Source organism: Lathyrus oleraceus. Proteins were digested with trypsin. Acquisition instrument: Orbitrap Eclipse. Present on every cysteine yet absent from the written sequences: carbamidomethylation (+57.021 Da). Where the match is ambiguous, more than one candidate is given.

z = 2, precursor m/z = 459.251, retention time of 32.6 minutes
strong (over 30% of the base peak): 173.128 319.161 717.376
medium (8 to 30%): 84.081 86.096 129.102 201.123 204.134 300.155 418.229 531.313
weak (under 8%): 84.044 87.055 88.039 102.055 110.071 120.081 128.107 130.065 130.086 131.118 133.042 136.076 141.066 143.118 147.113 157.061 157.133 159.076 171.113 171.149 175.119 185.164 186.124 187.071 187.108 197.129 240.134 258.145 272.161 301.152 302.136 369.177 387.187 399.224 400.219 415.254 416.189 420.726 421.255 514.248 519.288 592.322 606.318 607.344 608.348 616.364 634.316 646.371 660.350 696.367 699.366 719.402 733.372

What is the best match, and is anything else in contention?
SLGEIVN[Deamidated]GK
Confidence: 0.99

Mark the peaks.
m/z 84.044: imm(E-H2O)
m/z 84.081: imm(K-NH3)
m/z 86.096: imm(L/I)
m/z 102.055: imm(E)
m/z 129.102: y1-H2O
m/z 130.086: y1-NH3
m/z 143.118: int. LG-CO
m/z 147.113: y1
m/z 159.076: int. GE-CO
m/z 171.113: int. LG
m/z 173.128: a2
m/z 186.124: y2-H2O
m/z 187.071: int. GE
m/z 187.108: y2-NH3
m/z 201.123: b2
m/z 204.134: y2
m/z 240.134: b3-H2O
m/z 258.145: b3
m/z 300.155: int. LGE
m/z 301.152: y3-H2O
m/z 302.136: y3-NH3
m/z 319.161: y3
m/z 369.177: b4-H2O
m/z 387.187: b4
m/z 399.224: int. GEIV
m/z 400.219: y4-H2O
m/z 418.229: y4
m/z 531.313: y5
m/z 660.350: y6
m/z 699.366: y7-H2O
m/z 717.376: y7

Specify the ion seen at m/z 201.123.
m/z 201.123 corresponds to b2, i.e. the first 2 residues (SL), charge 1+.

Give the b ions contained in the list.
b2, b3 and b4.

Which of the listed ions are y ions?
y1, y2, y3, y4, y5, y6 and y7.

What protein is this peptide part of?
DNA-binding protein SMUBP-2 (KIW84_063217, A0A9D4WAK4, Pisum sativum), residues 577 to 585.